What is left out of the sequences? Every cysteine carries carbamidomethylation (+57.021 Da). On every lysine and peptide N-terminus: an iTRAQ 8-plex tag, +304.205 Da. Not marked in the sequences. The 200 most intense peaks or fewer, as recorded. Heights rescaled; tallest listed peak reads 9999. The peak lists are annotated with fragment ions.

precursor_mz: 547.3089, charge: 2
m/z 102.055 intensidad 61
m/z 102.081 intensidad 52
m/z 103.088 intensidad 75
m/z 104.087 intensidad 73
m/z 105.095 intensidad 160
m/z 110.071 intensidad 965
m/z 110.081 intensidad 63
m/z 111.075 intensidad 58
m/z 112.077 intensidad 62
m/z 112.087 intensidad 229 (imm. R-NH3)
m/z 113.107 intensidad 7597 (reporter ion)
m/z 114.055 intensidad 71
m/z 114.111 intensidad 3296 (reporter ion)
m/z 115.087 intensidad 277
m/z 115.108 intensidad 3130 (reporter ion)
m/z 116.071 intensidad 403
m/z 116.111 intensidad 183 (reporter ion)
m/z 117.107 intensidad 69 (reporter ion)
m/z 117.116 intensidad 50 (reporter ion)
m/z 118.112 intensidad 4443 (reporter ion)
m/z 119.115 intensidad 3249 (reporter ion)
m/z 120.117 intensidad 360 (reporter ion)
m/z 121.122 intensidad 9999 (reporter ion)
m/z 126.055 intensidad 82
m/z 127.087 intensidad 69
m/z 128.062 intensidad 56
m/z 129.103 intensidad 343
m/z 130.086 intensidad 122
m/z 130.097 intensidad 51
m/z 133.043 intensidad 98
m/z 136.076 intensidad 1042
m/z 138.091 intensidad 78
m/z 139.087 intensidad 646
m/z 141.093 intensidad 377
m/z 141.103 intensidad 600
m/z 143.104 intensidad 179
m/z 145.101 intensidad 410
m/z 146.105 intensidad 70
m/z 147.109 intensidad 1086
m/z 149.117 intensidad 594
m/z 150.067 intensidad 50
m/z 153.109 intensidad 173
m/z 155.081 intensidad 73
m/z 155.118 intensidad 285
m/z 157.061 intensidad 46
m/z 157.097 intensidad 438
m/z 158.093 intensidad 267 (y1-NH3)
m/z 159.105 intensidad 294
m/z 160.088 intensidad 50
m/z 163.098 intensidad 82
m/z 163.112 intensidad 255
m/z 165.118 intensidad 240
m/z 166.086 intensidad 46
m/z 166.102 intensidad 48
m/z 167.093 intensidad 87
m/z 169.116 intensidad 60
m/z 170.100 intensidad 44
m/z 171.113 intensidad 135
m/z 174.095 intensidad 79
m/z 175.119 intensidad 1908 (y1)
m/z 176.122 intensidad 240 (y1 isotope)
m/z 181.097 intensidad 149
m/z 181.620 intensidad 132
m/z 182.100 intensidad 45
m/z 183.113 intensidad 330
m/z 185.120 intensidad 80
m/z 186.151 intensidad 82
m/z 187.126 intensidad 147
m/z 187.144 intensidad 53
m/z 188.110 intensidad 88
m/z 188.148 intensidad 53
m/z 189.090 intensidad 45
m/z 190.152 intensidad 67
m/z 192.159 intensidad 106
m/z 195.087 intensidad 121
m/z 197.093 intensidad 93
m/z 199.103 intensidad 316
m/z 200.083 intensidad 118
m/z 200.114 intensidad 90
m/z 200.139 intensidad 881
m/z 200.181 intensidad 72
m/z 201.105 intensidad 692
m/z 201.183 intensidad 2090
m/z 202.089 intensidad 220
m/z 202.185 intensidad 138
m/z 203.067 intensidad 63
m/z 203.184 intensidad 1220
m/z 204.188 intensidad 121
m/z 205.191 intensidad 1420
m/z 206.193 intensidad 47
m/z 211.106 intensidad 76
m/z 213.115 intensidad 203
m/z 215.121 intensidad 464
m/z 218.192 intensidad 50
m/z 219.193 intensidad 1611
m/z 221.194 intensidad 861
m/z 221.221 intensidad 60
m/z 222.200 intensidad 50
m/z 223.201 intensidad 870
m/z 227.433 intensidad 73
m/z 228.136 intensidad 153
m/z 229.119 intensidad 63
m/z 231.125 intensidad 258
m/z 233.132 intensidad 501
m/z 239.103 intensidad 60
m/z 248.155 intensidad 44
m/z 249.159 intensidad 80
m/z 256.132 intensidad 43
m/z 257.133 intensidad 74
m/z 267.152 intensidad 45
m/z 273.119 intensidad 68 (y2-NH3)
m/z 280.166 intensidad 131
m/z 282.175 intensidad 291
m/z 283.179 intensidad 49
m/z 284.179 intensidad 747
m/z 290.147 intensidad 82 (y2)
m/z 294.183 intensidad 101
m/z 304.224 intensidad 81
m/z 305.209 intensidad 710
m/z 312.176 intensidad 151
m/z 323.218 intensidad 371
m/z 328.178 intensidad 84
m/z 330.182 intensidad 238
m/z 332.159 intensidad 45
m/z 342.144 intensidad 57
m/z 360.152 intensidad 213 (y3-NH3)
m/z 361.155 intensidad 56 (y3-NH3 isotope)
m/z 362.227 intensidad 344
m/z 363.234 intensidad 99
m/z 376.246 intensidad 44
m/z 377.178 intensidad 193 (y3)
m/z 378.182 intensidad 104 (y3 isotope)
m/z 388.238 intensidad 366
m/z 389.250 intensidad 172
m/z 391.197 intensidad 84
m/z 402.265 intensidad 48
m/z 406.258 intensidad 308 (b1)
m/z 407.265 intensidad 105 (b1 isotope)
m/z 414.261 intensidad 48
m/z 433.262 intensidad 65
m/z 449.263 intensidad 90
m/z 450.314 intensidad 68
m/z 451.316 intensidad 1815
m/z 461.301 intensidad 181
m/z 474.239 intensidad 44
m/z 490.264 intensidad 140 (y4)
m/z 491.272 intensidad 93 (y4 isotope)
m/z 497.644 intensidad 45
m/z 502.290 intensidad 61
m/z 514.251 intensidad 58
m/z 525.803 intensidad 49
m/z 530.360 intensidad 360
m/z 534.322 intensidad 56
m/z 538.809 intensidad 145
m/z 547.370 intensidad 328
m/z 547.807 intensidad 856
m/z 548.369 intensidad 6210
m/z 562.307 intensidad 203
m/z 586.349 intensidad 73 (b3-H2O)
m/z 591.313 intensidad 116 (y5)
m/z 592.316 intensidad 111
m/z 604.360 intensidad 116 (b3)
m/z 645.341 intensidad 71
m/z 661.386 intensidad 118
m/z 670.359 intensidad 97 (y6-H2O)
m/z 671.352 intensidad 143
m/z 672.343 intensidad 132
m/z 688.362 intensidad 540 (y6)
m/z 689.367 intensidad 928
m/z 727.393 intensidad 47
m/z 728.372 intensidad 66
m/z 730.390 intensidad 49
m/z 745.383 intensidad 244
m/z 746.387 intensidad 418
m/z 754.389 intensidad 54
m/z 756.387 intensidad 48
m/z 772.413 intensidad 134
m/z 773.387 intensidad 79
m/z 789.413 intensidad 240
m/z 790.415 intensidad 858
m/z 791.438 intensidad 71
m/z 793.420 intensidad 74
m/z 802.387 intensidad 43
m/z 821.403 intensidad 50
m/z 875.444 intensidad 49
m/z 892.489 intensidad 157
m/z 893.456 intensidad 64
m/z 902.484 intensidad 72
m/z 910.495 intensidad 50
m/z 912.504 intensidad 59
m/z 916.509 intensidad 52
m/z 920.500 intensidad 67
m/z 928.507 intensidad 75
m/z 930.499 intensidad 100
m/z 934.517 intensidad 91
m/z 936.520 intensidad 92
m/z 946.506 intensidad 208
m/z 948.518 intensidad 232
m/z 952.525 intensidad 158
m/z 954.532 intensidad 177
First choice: TPTISDR 0.90
Molecular formula: C39[13C]7H80N13[15N]O16
Error: -4.5 ppm
Share of listed intensity explained: 45%
Observed mass: 1092.603 Da
Order not shown by the fragments: none

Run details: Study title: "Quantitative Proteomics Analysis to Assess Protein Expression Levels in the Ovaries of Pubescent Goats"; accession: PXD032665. The sample comes from Capra hircus. Conditions of this sample: strain: Anhui white goat; material: ovary; itraq mix: prepubertal and pubertal ovaries. The digest was prepared with trypsin. Acquisition instrument: Q Exactive HF.